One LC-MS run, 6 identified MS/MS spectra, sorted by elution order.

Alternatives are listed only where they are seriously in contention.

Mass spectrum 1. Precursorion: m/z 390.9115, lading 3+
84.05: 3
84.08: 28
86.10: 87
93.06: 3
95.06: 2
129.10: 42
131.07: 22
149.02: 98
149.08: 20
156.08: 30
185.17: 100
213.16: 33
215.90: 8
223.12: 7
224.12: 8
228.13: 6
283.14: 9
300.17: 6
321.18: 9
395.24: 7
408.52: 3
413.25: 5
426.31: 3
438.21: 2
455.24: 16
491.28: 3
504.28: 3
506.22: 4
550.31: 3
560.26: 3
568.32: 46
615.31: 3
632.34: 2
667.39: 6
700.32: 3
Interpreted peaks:
y4	504.28
y5 +Q	632.34
b4	426.31
y1-18	129.10
y5-17	615.31
Q-17 immonium	84.05
K-17 immonium	84.08
L/I immonium	86.10
Possible peptides: {"KALILQDKNK": "90%"}
Calculated mass: 1169.7132 Da
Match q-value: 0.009
Neutral mass: 1169.713 Da

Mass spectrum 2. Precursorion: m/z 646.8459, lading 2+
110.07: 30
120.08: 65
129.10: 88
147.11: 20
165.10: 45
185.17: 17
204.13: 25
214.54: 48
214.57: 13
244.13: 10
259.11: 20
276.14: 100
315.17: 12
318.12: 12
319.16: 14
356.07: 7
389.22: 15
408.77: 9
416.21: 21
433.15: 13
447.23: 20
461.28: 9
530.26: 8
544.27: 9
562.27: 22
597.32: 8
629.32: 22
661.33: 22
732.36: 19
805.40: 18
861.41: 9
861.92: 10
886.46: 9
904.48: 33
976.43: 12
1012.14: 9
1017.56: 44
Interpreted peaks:
y1 +K	147.11
y2 +G	204.13
y3 +D	319.16
y7	805.40
y8 +V	904.48
y9 +I	1017.56
b2 +FQ	276.14
b3 +I	389.22
y1-18	129.10
y5-18	544.27
y8-18	886.46
b2-17	259.11
internal DK	244.13
F immonium	120.08
Possible peptides: {"FQIVDKDKDGK": "99%"}
Calculated mass: 1291.6772 Da
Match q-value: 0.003
Neutral mass: 1291.677 Da

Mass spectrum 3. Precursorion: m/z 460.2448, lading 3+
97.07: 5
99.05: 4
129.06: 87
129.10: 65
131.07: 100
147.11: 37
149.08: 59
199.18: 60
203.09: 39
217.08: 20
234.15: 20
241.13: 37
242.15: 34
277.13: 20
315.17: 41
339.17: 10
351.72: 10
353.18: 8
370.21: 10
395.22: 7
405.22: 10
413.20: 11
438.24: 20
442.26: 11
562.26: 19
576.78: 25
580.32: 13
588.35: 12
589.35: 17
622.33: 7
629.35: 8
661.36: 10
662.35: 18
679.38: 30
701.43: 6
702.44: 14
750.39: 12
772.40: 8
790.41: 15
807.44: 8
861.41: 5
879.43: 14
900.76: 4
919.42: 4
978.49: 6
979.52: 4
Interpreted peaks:
y1 +K	147.11
y2 +S	234.15
y5 +KEM	622.33
y6 +Q	750.39
y7 +E	879.43
y8 +V	978.49
y10^2+ +SS	576.78
b6	629.35
y1-18	129.10
y7-18	861.41
a2	199.18
Possible peptides: {"IISSVEQKEMSK": "99%"}
Calculated mass: 1377.7174 Da
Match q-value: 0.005
Neutral mass: 1377.713 Da
Looks chimeric with: LQQIYQK, charge 2, m/z 460.76; its peaks: b2 242.15, b3 370.21, y3 438.24, y5 679.38, y6 807.44

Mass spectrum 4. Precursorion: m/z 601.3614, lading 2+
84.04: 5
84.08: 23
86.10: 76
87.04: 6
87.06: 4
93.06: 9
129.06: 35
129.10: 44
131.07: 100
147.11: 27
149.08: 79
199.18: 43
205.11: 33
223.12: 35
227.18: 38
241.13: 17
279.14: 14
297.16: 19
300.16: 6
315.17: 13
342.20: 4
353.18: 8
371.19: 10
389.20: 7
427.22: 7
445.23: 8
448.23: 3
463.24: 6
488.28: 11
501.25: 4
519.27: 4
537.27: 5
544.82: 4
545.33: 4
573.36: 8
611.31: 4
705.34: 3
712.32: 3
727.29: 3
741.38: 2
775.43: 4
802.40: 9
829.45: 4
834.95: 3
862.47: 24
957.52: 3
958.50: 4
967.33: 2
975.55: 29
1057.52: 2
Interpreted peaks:
y1 +K	147.11
y6	775.43
y7 +S	862.47
y8 +L	975.55
y8^2+	488.28
y9^2+ +L	544.82
b2 +LL	227.18
y1-18	129.10
a2	199.18
E-18 immonium	84.04
K-17 immonium	84.08
L/I immonium	86.10
Possible peptides: {"LLLSTERLEK": "99%"}
Calculated mass: 1200.7078 Da
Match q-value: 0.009
Neutral mass: 1200.708 Da

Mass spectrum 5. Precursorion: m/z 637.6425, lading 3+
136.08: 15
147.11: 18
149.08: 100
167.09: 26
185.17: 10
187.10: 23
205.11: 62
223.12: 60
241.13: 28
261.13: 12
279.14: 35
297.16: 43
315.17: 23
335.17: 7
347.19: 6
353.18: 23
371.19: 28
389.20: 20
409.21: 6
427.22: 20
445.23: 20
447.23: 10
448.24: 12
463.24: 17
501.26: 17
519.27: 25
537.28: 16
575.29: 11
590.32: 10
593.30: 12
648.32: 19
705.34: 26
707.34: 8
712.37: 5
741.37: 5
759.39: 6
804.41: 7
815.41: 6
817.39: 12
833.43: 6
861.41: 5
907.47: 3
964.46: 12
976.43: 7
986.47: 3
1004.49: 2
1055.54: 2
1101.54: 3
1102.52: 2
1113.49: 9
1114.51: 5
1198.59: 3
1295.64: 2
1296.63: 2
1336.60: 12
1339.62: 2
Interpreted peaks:
y1 +K	147.11
y7	817.39
y7^2+	409.21
y8 +F	964.46
y9 +H	1101.54
y10 +P	1198.59
y11 +P	1295.64
y11^2+	648.32
y12^2+ +K	712.37
b12^2+	707.34
Y immonium	136.08
Possible peptides: {"DDKEKPPHFTAFMGYK": "90%"}
Calculated mass: 1909.9033 Da
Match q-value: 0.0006
Neutral mass: 1909.906 Da

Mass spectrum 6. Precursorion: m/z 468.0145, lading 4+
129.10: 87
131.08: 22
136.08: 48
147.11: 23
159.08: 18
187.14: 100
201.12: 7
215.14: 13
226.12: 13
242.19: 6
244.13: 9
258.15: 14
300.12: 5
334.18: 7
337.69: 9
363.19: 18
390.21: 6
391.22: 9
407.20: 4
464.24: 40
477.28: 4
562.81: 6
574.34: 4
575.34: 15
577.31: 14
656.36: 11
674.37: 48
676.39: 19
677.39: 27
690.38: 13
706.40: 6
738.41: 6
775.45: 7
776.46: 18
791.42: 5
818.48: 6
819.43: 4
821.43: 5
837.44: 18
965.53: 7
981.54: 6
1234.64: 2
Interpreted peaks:
y1 +K	147.11
y3 +SE	363.19
y4 +T	464.24
y6 +PL	674.37
y6^2+	337.69
y7 +Y	837.44
y8 +K	965.53
y12^2+	706.40
b2 +TL	215.14
y1-18	129.10
y2-18	258.15
y6-18	656.36
y7-18	819.43
a2	187.14
internal IK	242.19
internal DK	244.13
internal YGL	334.18
internal DKY	407.20
Y immonium	136.08
Possible peptides: {"TLDKYGLIKYPLTSEK": "99%"}
Calculated mass: 1868.0295 Da
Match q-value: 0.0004
Neutral mass: 1868.029 Da

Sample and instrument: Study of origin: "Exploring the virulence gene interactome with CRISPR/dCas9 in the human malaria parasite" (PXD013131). Sample from Plasmodium falciparum 3D7. Conditions of this sample: strain: 3D7. Digestion protease: trypsin. MS2 spectra: HCD, acquired on Q Exactive HF-X.